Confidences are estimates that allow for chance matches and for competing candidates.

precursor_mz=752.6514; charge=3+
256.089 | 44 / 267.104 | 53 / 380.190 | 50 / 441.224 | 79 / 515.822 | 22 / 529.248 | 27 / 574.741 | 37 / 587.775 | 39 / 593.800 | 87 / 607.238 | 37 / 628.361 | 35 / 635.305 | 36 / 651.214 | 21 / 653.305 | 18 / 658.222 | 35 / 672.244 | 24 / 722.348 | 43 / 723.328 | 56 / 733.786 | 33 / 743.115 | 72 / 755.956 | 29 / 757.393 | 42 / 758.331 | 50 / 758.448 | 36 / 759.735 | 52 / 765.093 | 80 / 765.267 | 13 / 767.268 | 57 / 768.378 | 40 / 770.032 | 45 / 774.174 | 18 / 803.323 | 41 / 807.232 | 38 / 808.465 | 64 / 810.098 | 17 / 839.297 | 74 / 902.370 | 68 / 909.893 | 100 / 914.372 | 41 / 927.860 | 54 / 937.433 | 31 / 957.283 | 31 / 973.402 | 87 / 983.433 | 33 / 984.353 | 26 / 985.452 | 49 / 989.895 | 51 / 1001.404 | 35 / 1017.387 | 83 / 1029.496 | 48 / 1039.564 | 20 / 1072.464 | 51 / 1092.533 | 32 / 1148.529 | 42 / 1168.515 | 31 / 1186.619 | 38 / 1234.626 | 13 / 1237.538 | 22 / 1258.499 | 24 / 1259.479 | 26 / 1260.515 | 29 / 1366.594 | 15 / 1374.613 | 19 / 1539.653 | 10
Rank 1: GMGGHGYGGAGDASSGFHGGHFVH - 90%
Modified residues: none | Mass error: -1.2 ppm | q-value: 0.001 | Neutral mass: 2254.932 Da | Residues the ladder does not order: G1-G8, G9-G11, S14-G16, G19-H21, V23-H24
Marked peaks: y(6) (653.305); b(17)++ (733.786); b(11) (902.370); b(21)++ (927.860); y(8) (937.433); b(22)++ (1001.404); b(12) (1017.387); y(11) (1168.515); y(16) (1539.653)

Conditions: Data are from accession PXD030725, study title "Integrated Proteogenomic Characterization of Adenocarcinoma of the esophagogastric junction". The sample was obtained from Homo sapiens. The enzyme used for digestion was trypsin. MS/MS acquired on autoflex.